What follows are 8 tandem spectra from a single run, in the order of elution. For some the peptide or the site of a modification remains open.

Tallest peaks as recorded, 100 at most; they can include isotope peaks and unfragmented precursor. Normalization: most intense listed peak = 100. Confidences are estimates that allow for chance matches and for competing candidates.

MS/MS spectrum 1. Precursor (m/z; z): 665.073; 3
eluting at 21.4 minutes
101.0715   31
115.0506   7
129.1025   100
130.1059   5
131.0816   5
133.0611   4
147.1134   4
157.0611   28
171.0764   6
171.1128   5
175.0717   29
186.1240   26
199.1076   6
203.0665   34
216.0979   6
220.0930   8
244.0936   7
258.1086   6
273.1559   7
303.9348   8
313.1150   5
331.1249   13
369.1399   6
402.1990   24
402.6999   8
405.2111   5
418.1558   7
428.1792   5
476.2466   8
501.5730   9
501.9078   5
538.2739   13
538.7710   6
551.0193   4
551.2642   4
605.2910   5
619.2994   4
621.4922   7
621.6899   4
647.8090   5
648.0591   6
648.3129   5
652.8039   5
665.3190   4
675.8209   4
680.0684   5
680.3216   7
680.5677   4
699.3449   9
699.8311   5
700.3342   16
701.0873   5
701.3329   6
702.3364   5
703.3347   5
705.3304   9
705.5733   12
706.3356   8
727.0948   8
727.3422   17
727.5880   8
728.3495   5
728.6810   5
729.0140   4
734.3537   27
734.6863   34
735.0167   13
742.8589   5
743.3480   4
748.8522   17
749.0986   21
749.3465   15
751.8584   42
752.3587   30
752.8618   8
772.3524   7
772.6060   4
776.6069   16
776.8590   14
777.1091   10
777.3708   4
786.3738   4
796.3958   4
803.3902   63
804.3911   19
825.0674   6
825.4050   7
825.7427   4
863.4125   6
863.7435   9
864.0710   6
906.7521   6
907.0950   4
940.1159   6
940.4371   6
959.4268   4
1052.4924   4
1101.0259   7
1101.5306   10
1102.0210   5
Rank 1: no confident match

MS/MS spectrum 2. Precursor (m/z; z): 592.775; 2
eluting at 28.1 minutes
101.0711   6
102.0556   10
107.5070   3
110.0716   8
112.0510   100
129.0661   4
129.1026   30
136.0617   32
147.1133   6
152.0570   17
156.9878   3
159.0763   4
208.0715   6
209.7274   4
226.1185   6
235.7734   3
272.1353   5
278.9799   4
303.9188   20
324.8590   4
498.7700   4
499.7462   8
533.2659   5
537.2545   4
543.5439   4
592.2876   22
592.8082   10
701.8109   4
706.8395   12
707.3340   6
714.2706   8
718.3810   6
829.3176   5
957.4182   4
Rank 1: no peptide assigned

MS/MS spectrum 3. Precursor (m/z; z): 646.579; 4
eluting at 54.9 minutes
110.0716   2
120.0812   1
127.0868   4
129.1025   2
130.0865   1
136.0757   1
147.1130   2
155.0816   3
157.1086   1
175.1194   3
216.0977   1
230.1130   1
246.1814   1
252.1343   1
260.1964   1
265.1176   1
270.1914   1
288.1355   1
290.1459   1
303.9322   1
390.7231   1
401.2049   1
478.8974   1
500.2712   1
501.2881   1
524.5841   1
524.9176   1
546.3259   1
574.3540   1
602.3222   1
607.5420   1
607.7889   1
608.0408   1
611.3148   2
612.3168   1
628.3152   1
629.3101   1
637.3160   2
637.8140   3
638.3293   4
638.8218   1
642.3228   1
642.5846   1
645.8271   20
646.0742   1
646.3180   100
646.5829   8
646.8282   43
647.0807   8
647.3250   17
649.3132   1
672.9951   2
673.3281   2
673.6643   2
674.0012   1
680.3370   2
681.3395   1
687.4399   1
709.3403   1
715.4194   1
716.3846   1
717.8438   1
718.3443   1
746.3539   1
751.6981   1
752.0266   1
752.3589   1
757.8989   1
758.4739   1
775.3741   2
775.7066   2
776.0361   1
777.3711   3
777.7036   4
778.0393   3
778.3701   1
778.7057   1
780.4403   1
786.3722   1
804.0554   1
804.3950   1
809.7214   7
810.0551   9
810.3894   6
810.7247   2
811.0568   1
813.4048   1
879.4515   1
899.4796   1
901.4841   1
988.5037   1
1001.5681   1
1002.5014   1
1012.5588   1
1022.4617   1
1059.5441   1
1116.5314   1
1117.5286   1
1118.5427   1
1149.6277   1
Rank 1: TSNRPLMVIHHLDEC(cam)PHSQALK (very high)
Chemical formula: C110H179N35O33S2
Stretches of unproven order: T1-V8, L12-D13, E14-C15, P16-H17, S18-Q19
Peak identities:
147.1130	y1
260.1964	y2
546.3259	y5
780.4403	y7
390.7231	y7²⁺
649.3132	y11²⁺
717.8438	y12²⁺
478.8974	y12³⁺
786.3722	y13²⁺
524.5841	y13³⁺
899.4796	b8
1012.5588	b9
1149.6277	b10
757.8989	b13²⁺
751.6981	b19³⁺
775.3741	b20³⁺
129.1025	y1-H2O
130.0865	y1-NH3
709.3403	y12-NH3²⁺
777.3711	y13-H2O²⁺
642.3228	parent-NH3⁴⁺
646.5829	parent⁴⁺
110.0716	imm. H
524.9176	y13³⁺ isotope
718.3443	y12²⁺ isotope
752.0266	b19³⁺ isotope
752.3589	b19³⁺ 2nd isotope
775.7066	b20³⁺ isotope
776.0361	b20³⁺ 2nd isotope

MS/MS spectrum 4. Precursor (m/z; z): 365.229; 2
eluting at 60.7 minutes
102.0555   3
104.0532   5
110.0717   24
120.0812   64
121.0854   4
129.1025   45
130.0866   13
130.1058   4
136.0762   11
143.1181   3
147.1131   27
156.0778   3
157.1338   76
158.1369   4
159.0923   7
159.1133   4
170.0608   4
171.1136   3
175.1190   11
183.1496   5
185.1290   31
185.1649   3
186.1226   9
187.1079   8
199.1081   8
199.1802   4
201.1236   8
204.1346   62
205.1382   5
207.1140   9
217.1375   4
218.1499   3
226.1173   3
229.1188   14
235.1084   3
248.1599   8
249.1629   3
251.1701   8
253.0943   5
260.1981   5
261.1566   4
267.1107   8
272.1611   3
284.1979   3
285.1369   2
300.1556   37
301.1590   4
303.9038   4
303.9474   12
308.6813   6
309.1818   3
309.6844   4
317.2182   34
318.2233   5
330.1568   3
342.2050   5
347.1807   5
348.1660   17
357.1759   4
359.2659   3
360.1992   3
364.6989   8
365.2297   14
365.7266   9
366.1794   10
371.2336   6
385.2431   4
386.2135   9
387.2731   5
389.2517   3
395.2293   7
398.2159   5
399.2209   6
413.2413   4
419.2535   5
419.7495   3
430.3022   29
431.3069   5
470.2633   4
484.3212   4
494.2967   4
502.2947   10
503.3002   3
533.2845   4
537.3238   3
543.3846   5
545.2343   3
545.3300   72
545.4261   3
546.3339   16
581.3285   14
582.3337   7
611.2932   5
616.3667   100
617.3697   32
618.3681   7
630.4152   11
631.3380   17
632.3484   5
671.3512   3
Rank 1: LADLLGK (high)
Chemical formula: C33H60N8O10
Stretches of unproven order: none
Peak identities:
147.1131	y1
204.1346	y2
317.2182	y3
430.3022	y4
545.3300	y5
616.3667	y6
185.1290	b2
300.1556	b3
413.2413	b4
129.1025	y1-H2O
130.0866	y1-NH3
186.1226	y2-H2O
187.1079	y2-NH3
395.2293	b4-H2O
157.1338	a2
272.1611	a3
385.2431	a4
365.2297	parent²⁺
143.1181	int. LG-CO
171.1136	int. LG
201.1236	int. DL-CO
229.1188	int. DL
284.1979	int. LLG
342.2050	int. DLL
399.2209	int. DLLG
130.1058	y1-H2O isotope
158.1369	a2 isotope
205.1382	y2 isotope
301.1590	b3 isotope
318.2233	y3 isotope
431.3069	y4 isotope
546.3339	y5 isotope
617.3697	y6 isotope
618.3681	y6 2nd isotope

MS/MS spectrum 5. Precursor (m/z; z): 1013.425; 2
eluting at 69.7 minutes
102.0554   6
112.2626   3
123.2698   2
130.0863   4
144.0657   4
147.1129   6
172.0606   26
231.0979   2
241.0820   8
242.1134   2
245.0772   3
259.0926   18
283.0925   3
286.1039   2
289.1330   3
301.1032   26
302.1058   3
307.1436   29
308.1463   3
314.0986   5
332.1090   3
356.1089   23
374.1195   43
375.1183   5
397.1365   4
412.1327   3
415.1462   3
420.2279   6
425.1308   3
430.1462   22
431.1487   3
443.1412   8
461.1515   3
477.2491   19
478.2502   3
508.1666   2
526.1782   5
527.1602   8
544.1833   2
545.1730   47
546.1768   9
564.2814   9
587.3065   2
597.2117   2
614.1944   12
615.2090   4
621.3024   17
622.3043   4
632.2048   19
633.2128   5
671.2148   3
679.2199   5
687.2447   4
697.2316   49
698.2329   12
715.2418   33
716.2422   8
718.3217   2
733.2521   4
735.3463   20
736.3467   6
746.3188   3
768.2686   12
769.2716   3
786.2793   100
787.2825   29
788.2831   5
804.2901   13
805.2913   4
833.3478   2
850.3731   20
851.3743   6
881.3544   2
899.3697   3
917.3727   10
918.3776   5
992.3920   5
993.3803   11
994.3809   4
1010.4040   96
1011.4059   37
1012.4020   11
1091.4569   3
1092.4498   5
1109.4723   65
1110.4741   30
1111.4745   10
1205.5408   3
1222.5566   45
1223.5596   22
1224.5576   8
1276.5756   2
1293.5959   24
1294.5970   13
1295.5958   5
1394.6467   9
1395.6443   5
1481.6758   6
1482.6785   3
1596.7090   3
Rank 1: no reliable match

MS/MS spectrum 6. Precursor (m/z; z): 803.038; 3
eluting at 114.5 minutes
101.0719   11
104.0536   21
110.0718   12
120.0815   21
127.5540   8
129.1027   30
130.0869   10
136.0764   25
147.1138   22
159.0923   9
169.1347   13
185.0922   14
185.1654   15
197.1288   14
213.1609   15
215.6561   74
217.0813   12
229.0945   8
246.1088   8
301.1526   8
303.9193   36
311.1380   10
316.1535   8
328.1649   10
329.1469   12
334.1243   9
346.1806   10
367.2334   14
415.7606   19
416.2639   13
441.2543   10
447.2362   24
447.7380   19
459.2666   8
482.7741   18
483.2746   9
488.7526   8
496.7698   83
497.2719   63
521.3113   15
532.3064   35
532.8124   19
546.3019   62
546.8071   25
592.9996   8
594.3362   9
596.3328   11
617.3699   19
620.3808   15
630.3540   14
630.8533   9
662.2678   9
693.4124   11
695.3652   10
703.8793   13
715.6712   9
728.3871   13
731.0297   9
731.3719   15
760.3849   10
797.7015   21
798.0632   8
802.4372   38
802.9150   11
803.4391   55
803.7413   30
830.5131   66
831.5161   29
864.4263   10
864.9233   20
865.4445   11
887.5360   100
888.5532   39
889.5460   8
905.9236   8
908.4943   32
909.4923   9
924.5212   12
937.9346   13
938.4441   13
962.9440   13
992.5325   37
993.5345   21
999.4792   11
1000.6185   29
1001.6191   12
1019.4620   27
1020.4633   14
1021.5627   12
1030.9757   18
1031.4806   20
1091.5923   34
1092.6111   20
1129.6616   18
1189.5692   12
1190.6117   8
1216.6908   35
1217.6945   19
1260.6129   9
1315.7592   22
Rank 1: SGTTWM(ox)SEIMDMIYQGGKLDK (moderate); SGTTWMSEIMDM(ox)IYQGGKLDK (very low); SGTTWMSEIM(ox)DMIYQGGKLDK (very low)
Positional isomers that this scan does not fully resolve.
Peak identities, assuming the first:
147.1138	y1
617.3699	y6
908.4943	y8
1021.5627	y9
864.4263	y15²⁺
937.9346	y16²⁺
1030.9757	y17²⁺
246.1088	b3
129.1027	y1-H2O
130.0869	y1-NH3
728.3871	y7-NH3
329.1469	b4-H2O
662.2678	b6-H2O
101.0719	imm. Q
104.0536	imm. M
136.0764	imm. Y
159.0923	imm. W
864.9233	y15²⁺ isotope
909.4923	y8 isotope
938.4441	y16²⁺ isotope
1031.4806	y17²⁺ isotope
Probable second peptide in the scan: VPFIHVGNQVVSELGPIVQFVK, 3+, precursor 802.79. Ions: b2 197.1288, y4 521.3113, y5 620.3808, b6 693.4124, y7 830.5131, y8 887.5360, b9 992.5325, y9 1000.6185, y10 1129.6616, y11 1216.6908, y12 1315.7592

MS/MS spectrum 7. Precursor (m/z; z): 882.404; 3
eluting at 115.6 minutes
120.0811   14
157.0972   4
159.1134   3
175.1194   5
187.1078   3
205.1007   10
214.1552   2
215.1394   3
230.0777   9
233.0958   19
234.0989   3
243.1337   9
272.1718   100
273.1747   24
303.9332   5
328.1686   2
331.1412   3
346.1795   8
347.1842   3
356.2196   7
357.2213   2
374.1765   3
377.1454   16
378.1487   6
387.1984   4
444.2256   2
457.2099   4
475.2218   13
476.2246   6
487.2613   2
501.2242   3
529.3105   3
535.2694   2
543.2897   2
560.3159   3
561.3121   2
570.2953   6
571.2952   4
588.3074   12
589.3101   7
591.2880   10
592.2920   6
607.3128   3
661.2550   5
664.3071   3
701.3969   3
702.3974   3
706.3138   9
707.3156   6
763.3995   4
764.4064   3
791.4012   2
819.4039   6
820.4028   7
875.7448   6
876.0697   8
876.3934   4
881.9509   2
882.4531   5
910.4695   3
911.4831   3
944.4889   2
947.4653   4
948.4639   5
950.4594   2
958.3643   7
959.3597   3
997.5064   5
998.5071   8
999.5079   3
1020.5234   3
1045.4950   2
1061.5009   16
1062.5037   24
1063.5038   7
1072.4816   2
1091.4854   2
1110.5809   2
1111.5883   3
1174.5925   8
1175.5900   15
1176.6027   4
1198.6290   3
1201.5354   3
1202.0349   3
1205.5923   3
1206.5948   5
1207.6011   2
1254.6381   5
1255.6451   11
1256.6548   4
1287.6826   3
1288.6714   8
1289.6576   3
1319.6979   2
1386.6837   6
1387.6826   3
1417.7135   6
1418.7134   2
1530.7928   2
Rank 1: no confident match
Seems to contain ions of: TMLELINQLDGFDPR, 2+, precursor 881.45. Ions: y1 175.1194, b2 233.0958, y2 272.1718, b3 346.1795, y3 387.1984, b4 475.2218, b5 588.3074, y5 591.2880, y6 706.3138, y7 819.4039, y9 1061.5009, y10 1174.5925

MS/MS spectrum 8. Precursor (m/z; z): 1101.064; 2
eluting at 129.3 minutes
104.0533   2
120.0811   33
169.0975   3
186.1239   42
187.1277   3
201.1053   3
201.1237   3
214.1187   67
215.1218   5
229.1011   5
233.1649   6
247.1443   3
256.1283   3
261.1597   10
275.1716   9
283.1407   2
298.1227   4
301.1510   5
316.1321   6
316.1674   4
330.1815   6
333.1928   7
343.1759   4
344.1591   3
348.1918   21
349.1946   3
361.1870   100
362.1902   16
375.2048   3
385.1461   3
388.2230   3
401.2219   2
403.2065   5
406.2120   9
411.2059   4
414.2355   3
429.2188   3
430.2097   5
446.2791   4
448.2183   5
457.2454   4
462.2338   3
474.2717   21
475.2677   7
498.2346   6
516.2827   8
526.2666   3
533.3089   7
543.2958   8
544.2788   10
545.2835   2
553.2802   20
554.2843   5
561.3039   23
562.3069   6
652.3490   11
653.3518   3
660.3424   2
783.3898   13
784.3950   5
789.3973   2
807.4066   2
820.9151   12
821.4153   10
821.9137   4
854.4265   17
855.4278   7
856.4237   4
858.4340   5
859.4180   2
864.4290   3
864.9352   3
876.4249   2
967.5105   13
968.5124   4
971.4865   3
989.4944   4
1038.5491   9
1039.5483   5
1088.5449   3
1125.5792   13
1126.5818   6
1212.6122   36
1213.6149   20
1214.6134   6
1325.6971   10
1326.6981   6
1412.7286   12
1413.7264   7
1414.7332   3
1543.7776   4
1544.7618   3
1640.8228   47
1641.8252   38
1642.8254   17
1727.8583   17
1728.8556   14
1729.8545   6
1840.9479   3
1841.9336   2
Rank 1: NVFLSPMSISSALAMVFMGAK (very high)
Chemical formula: C99H161N23O27S3
Stretches of unproven order: N1-V2, G19-K21
Peak identities:
275.1716	y3
406.2120	y4
553.2802	y5
652.3490	y6
783.3898	y7
854.4265	y8
967.5105	y9
1038.5491	y10
1125.5792	y11
1212.6122	y12
1325.6971	y13
1412.7286	y14
1543.7776	y15
1640.8228	y16
820.9151	y16²⁺
1727.8583	y17
864.4290	y17²⁺
1840.9479	y18
214.1187	b2
361.1870	b3
474.2717	b4
561.3039	b5
789.3973	b7
876.4249	b8
201.1237	y2-NH3
343.1759	b3-H2O
344.1591	b3-NH3
457.2454	b4-NH3
543.2958	b5-H2O
544.2788	b5-NH3
186.1239	a2
333.1928	a3
446.2791	a4
533.3089	a5
201.1053	int. PM-CO
229.1011	int. PM
233.1649	int. FL-CO
247.1443	int. VF
261.1597	int. FL
298.1227	int. SPM-H2O
316.1321	int. SPM
316.1674	int. LAM
330.1815	int. FLS-H2O
348.1918	int. FLS
429.2188	int. LSPM
104.0533	imm. M
120.0811	imm. F
187.1277	a2 isotope
215.1218	b2 isotope
349.1946	int. FLS isotope
362.1902	b3 isotope
545.2835	b5-NH3 isotope
554.2843	y5 isotope
562.3069	b5 isotope
653.3518	y6 isotope
784.3950	y7 isotope
821.4153	y16²⁺ isotope
821.9137	y16²⁺ 2nd isotope
855.4278	y8 isotope
856.4237	y8 2nd isotope
864.9352	y17²⁺ isotope
968.5124	y9 isotope
1039.5483	y10 isotope
1126.5818	y11 isotope
1213.6149	y12 isotope
1214.6134	y12 2nd isotope
1326.6981	y13 isotope
1413.7264	y14 isotope
1414.7332	y14 2nd isotope
1641.8252	y16 isotope
1642.8254	y16 2nd isotope
1728.8556	y17 isotope
1729.8545	y17 2nd isotope

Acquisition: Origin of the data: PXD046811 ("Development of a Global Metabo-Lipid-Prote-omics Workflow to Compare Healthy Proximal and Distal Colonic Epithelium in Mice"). Taxonomy: Mus musculus. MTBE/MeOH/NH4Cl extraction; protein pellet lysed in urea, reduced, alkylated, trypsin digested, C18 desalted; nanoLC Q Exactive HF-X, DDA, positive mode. Experimental condition: genotype: wild type; health: healthy. Protein digestion was performed with trypsin. Acquired on Q Exactive HF-X with HCD.